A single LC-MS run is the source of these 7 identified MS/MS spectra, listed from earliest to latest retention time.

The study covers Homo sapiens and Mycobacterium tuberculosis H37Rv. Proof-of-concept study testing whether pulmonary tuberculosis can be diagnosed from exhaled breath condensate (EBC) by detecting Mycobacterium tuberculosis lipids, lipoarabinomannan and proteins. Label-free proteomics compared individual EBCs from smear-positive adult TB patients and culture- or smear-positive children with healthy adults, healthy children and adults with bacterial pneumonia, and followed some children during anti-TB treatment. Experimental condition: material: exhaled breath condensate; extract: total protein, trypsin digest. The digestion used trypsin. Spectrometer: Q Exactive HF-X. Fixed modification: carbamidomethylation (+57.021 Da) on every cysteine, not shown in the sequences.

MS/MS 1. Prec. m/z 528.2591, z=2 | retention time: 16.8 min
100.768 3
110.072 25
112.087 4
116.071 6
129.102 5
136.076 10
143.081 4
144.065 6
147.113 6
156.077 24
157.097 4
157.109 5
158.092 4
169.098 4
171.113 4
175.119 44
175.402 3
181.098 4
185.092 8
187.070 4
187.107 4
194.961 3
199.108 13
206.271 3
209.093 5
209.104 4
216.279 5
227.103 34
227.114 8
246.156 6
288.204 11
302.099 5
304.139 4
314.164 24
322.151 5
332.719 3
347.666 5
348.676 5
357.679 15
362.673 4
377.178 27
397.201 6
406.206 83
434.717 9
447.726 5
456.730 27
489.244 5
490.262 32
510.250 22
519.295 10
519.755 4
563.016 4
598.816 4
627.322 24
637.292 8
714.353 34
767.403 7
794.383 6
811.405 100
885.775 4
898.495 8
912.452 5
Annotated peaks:
110.072,H immonium
112.087,R-NH3 immonium
116.071,a1
144.065,b1
157.097,internal PS-CO
157.109,y1-H2O
158.092,y1-NH3
171.113,internal TP-CO
175.119,y1
181.098,internal TP-H2O
185.092,internal PS
199.108,internal TP
227.103,b2-H2O
304.139,internal PSH-H2O
314.164,y5²⁺
322.151,internal PSH
348.676,y6-H2O²⁺
357.679,y6²⁺
377.178,y3
397.201,y7-H2O²⁺
406.206,y7²⁺
447.726,y8-H2O²⁺
456.730,y8²⁺
490.262,y4
627.322,y5
637.292,internal PSHLSD
714.353,y6
794.383,y7-NH3
811.405,y7
912.452,y8
Interpretation: [+42.0106]-TTPSHLSDR 0.99
PTMs: acetylation on the N-terminus | Backbone bonds with an ion: 7 of 8 | Species: Mycobacterium tuberculosis | Neutral mass: 1054.504 Da

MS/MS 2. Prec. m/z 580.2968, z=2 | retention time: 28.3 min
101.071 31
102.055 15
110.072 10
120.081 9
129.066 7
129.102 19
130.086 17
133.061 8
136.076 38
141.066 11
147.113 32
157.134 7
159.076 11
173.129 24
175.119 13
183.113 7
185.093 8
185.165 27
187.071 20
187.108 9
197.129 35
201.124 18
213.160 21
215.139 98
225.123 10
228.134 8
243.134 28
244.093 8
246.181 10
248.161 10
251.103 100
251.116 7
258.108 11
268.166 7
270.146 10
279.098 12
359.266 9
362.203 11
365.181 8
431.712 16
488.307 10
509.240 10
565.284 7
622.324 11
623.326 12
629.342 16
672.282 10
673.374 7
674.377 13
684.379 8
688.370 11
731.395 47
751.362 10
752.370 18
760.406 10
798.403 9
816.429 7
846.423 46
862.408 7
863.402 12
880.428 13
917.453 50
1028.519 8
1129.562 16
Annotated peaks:
102.055,a1
129.102,y1-H2O
130.086,y1-NH3
147.113,y1
215.139,a2
225.123,b2-H2O
243.134,b2
244.093,internal ADG
246.181,y2
359.266,y3
488.307,y4
672.282,b7
674.377,y6
731.395,y7
846.423,y8
917.453,y9
Interpretation: ELADGGEELVK 0.99
PTMs: none | Backbone bonds with an ion: 8 of 10 | Neutral mass: 1158.579 Da
Probably mixed in: DYQELM[+15.9949]NTK, 2+, precursor 579.26. Ions: y2 248.161, b2 279.098, y3 362.203, y4 509.240, y5 622.324, y6 751.362

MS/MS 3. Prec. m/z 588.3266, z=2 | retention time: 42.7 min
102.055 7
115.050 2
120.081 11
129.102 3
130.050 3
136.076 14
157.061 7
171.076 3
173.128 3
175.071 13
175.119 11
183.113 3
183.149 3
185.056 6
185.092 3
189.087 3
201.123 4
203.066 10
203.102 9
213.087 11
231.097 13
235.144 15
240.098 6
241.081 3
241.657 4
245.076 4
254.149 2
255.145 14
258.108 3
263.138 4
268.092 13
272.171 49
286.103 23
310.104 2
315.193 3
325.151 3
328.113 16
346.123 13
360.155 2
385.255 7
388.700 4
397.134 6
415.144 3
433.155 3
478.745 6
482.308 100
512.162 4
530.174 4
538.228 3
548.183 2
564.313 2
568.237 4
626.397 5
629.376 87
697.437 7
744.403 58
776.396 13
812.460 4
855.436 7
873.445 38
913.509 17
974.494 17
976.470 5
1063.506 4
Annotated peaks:
136.076,Y immonium
175.119,y1
235.144,a2
255.145,y2-NH3
263.138,b2
272.171,y2
385.255,y3
626.397,y6
697.437,y7
812.460,y8
913.509,y9
Interpretation: YVTDAGALLPR 0.99
PTMs: none | Backbone bonds with an ion: 7 of 10 | Species: Mycobacterium tuberculosis | Neutral mass: 1174.639 Da

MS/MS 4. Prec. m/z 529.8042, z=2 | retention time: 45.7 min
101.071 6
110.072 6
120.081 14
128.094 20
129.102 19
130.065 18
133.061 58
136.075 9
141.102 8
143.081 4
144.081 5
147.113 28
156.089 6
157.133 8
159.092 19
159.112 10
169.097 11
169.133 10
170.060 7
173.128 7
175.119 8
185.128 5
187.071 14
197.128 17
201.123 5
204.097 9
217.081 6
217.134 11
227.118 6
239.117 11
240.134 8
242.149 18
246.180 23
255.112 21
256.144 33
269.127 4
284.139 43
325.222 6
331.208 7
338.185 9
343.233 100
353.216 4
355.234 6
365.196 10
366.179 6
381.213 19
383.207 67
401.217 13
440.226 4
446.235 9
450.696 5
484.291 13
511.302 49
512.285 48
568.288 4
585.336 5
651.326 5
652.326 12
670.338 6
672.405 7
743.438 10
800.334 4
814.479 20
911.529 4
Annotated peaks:
120.081,F immonium
175.119,y1
217.134,a2
227.118,b2-H2O
331.208,y3
446.235,y4
672.405,y6
743.438,y7
814.479,y8
911.529,y9
Interpretation: FPAALIDGVR 0.90
PTMs: none | Backbone bonds with an ion: 7 of 9 | Species: Mycobacterium tuberculosis | Neutral mass: 1057.594 Da

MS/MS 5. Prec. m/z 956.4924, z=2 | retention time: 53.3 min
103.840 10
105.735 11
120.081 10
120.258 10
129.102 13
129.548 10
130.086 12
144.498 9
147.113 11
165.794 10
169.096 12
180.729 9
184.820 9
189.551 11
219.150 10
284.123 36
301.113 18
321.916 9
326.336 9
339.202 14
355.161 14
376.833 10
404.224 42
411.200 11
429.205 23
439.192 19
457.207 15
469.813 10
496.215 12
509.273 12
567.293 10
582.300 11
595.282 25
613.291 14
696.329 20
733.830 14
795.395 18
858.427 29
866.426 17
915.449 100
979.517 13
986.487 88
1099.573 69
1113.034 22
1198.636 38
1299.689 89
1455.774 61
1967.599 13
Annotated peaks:
301.113,b4
339.202,internal IAGP
404.224,y4
429.205,a6
439.192,b6-H2O
457.207,b6
496.215,b7-H2O
595.282,b8-H2O
613.291,b8
696.329,b9-H2O
795.395,b10-H2O
858.427,y8
915.449,y9
979.517,b12-H2O
986.487,y10
1099.573,y11
1198.636,y12
1299.689,y13
1455.774,y15
Interpretation: GGADGVGVTVIAGPLEDTGAR 0.90
PTMs: none | Backbone bonds with an ion: 9 of 20 | Species: Mycobacterium tuberculosis | Neutral mass: 1910.970 Da

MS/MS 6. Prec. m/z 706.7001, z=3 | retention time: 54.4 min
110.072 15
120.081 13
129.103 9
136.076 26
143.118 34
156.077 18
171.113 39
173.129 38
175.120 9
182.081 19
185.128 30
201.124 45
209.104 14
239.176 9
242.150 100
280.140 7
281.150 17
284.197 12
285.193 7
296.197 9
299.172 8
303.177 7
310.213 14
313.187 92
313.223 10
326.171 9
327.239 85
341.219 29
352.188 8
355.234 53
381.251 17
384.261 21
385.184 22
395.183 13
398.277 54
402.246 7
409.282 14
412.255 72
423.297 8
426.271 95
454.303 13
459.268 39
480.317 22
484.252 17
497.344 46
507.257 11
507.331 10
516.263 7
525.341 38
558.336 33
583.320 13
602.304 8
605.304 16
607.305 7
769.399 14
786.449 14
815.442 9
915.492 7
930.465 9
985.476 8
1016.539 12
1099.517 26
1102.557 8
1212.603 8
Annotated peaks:
110.072,H immonium
175.120,y1
280.140,b3
303.177,y3
402.246,y4
459.268,y5
507.257,b10-H2O²⁺
516.263,b10²⁺
558.336,y6
602.304,b12²⁺
605.304,b6
786.449,y8
815.442,b8
915.492,y9
930.465,b9
1016.539,y10
1102.557,b11
Interpretation: AAHPDLPIDTATEDIVGVAGR 0.90
PTMs: none | Backbone bonds with an ion: 13 of 20 | Species: Mycobacterium tuberculosis | Neutral mass: 2117.078 Da

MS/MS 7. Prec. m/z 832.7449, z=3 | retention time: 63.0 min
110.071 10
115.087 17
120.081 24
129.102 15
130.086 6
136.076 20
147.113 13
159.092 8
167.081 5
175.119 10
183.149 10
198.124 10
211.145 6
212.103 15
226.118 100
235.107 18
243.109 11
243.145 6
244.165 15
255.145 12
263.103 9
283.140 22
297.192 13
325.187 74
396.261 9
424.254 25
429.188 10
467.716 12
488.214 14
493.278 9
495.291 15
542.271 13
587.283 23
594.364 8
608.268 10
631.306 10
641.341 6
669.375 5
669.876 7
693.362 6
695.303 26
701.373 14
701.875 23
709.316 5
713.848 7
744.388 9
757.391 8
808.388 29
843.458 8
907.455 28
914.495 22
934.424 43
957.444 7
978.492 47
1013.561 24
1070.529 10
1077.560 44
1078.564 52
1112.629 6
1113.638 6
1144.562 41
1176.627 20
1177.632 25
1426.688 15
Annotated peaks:
120.081,F immonium
159.092,W immonium
175.119,y1
212.103,internal PGG
226.118,y3²⁺
243.109,b2
283.140,internal PGGA
325.187,internal NIP
429.188,b3
467.716,y7²⁺
493.278,internal PGGAPI
542.271,b4
641.341,b5
709.316,y5
713.848,y13²⁺
934.424,y7
957.444,b8
1070.529,b9
1144.562,y9
1426.688,y13
Interpretation: NQWLVSDNIPGGAPIPQEEFER 0.99
PTMs: none | Backbone bonds with an ion: 11 of 21 | Species: Mycobacterium tuberculosis | Neutral mass: 2495.213 Da
Probably mixed in: DFPQVVAVISNM[+15.9949]AEK, 2+, precursor 832.42. Ions: y1 147.113, b2 263.103, b4 488.214, b5 587.283, y5 608.268, y6 695.303, b7 757.391, y7 808.388, y8 907.455, y9 978.492, y10 1077.560, y11 1176.627